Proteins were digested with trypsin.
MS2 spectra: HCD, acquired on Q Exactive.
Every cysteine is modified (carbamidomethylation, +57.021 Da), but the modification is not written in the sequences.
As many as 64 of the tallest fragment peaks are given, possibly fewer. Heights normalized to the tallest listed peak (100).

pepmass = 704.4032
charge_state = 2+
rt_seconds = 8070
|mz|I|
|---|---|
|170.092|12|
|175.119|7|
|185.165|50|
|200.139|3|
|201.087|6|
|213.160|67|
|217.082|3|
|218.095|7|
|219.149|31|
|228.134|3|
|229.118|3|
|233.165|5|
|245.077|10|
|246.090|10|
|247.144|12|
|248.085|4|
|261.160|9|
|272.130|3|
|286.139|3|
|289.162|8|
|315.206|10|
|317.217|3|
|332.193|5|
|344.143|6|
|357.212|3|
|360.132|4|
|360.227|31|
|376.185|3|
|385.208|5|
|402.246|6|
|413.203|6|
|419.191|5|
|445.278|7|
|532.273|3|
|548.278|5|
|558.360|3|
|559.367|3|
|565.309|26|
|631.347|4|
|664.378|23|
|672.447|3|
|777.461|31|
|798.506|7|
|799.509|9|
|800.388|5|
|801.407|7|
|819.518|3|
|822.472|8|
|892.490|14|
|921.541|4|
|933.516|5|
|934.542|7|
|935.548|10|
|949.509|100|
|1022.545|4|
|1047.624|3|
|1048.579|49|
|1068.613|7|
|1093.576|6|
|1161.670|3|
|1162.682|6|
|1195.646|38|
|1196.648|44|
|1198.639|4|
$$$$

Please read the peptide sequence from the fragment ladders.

Precursor m/z 704.4032 at 2+ works out to 1406.792 Da neutral mass.

For the y series, read from the C-terminus and start from water plus a proton (19.018):
y1 175.119: +156.101 = R
y2 289.162: +114.043 = N
y3 402.246: +113.084 = L/I
y4 565.309: +163.063 = Y
y5 664.378: +99.069 = V
y6 777.461: +113.083 = L/I
y7 892.490: +115.029 = D
y8 949.509: +57.019 = G
y9 1048.579: +99.070 = V
y10 1195.646: +147.067 = F
Mass difference, last y ion to MH+: 212.15 = a gap that could be L/I + V

The b-ion series, read from the N-terminus, with a start of 1.007 (one proton):
b2 213.160: +212.153 = a gap that could be L/I + V
b3 360.227: +147.067 = F
b? 631.347: +271.120 = a gap that could be D + R

That gives <212.153>FVGDLVYLNR; these steps do not settle the rest. L = Leu or Ile.

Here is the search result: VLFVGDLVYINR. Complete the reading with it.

Gap 212.153 -> VL (212.152)
Whole peptide: calculated 1406.792 Da, measured 1406.792.

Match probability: 99%
Ion assignments:
y1+ 175.119
a2+ 185.165
int IN-CO 200.139
b2+ 213.160
int FV-CO 219.149
int IN 228.134
int DL 229.118
int LF-CO 233.165
int FV 247.144
int LF 261.160
int GDL 286.139
y2+ 289.162
b3+ 360.227
int VGDL 385.208
y3+ 402.246
int FVGD 419.191
y4-NH3+ 548.278
y4+ 565.309
b6+ 631.347
y5+ 664.378
y6+ 777.461
y7+ 892.490
y8+ 949.509
y9+ 1048.579
y10+ 1195.646
y10+ iso1 1196.648